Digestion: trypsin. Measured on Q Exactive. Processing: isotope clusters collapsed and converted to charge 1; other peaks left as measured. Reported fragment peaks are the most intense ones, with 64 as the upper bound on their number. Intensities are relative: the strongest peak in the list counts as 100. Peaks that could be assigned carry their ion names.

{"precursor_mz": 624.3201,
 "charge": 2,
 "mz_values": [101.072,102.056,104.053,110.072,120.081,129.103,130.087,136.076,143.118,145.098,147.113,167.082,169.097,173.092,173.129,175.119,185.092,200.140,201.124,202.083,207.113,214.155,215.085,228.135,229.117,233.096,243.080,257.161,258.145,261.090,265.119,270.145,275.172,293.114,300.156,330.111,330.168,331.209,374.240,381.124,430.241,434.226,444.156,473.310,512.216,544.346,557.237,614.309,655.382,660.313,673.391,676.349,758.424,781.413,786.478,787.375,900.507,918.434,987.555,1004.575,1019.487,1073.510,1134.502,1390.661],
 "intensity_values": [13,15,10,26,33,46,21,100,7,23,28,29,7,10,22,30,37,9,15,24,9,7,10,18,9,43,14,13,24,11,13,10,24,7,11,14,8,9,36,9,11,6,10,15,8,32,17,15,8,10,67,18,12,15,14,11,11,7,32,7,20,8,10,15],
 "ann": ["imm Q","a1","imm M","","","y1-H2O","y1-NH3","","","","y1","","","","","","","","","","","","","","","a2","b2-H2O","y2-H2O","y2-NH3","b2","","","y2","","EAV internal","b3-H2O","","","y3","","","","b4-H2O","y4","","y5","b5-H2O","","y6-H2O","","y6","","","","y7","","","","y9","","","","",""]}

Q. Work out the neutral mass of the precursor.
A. Subtract 1.00728 from the m/z and multiply the result by 2: 1246.626 Da.

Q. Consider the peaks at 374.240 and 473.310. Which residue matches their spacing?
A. A gap of 99.070 fits valine (V), residue mass 99.068.

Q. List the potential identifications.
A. EMSNIEAVVQK [99%]

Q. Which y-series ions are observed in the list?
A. y1, y2, y3, y4, y5, y6, y7 and y9.

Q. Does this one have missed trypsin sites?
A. No, none.